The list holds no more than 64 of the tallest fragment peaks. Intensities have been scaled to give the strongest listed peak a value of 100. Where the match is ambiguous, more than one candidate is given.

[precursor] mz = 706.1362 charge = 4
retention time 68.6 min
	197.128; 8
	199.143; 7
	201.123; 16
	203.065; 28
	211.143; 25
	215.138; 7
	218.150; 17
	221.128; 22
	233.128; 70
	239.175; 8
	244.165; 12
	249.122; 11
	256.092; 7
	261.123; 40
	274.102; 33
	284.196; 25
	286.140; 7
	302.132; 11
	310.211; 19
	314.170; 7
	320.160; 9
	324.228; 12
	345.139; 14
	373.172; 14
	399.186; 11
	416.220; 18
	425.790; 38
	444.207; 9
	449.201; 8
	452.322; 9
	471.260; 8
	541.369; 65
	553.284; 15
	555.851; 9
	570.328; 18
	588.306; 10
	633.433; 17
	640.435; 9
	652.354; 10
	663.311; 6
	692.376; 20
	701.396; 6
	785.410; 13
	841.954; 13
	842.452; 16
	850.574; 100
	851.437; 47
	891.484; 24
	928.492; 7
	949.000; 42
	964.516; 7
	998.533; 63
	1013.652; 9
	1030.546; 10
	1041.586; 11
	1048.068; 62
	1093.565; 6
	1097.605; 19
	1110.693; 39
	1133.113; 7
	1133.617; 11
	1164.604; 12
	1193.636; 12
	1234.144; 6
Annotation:
mz,ion
256.092,internal ASD-H2O
274.102,internal ASD
284.196,b3+
286.140,internal DAV
314.170,internal VVD
345.139,internal ASDA
373.172,internal SDAV
416.220,y4+
553.284,y5+
652.354,y6+
692.376,y12++
785.410,y14++
841.954,y15++
842.452,y15++ isotope
891.484,y16++
928.492,y8+
949.000,y17++
998.533,y18++
1041.586,y9+
1048.068,y19++
1097.605,y20++
1133.113,y21++
1133.617,y21++ isotope
1234.144,y23++
Plausible peptides:
1. VALASDAVVVDVIADRADIYIVHGPSR: 0.99
Modified residues: none
Calculated mass: 2820.5134 Da
Source protein: CHORD domain-containing protein (PTTT1_LOCUS38897, A0A8J9TTU7)
Position in protein: 78-104
Taxon: Phaeodactylum tricornutum
Measured neutral mass: 2820.516 Da
Order taken from the database: V1-L3, S5-D6, A14-D15, R16-D18, Y20-I21, G24-R27

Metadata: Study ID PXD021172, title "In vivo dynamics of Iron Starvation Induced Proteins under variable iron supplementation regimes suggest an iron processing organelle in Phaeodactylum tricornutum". Derived from Phaeodactylum tricornutum. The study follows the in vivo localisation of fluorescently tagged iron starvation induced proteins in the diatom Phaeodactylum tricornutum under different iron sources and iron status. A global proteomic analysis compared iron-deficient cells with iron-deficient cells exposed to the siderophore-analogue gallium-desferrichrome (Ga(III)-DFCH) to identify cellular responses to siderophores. Enzyme used for proteolysis: trypsin. Recorded on Q Exactive Plus.